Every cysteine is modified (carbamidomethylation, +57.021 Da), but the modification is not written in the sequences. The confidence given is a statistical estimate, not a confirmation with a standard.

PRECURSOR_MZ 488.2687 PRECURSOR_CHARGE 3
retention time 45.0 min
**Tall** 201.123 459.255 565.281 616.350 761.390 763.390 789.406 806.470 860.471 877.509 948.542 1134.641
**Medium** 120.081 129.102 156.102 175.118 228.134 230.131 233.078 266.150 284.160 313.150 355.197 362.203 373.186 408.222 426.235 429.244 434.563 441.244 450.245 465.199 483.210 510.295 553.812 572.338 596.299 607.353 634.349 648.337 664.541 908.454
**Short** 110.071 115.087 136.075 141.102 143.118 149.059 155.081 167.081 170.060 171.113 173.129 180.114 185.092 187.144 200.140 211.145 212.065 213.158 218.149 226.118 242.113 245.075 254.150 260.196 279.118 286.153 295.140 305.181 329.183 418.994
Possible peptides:
- AVGITLTLEDFQR [90%]
PTMs: none
Elemental formula: C65H107N17O21
Theoretical neutral mass: 1461.7827 Da
Cleavages seen: 6 of 12
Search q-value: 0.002
From protein: dihydroxy-acid dehydratase (PPAR00522_LOCUS10829, A0A7S0YG48)
Residues: 327-339
Order not fixed by the main ion series: A1-V2, I4-L6, T7-E9, F11-Q12
Peak identities: y(1) (175.118) | y(3) (450.245) | y(4) (565.281) | y(7) (908.454) | b(2) (171.113) | b(3) (228.134) | y(2)-17 (286.153) | a(2) (143.118) | a(3) (200.140) | immonium F (120.081)

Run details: This sample is of Polytomella sp. SAG 198.80 origin. Experimental condition: strain: SAG 198.80; material: cells; medium: HBP medium with butyrate (1 gC/L); time: exponential growth phase. Digestion enzyme: trypsin. Instrument = Q Exactive HF.